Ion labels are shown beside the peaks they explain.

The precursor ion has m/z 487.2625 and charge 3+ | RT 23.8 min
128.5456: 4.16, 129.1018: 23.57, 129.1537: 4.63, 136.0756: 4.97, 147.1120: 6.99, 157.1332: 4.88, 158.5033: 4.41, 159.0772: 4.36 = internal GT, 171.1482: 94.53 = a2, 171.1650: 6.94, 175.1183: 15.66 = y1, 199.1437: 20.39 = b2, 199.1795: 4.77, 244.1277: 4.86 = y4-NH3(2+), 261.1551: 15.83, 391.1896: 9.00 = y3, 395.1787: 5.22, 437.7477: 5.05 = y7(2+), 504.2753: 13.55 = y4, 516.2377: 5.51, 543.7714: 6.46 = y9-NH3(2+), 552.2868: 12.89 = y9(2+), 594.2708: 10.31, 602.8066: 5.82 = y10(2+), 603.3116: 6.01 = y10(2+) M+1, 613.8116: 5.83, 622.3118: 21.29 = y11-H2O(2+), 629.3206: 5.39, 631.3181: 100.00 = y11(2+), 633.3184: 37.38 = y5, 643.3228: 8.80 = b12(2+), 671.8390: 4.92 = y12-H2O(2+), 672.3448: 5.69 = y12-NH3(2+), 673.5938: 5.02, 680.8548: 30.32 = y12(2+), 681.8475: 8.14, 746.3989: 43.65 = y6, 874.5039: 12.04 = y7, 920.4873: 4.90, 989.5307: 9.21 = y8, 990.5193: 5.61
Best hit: VVGTNDKIELSER - 0.99
Theoretical neutral mass: 1458.7678 Da | Intensity explained: 77% | Cleavages seen: 11 of 12 | Protein match: Bromo domain-containing protein (bet-2, Q20947) | Protein positions: 860-872 | Organism: Caenorhabditis elegans | Measured neutral mass: 1458.766 Da

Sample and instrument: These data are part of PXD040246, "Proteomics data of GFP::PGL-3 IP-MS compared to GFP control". In terms of species, the sample is from Caenorhabditis elegans. Recorded for this sample: material: embryos; treatment: heat stress (26 °C); extract: GFP-Trap immunoprecipitation. enzyme=trypsin. Instrument: Orbitrap Exploris 480, HCD.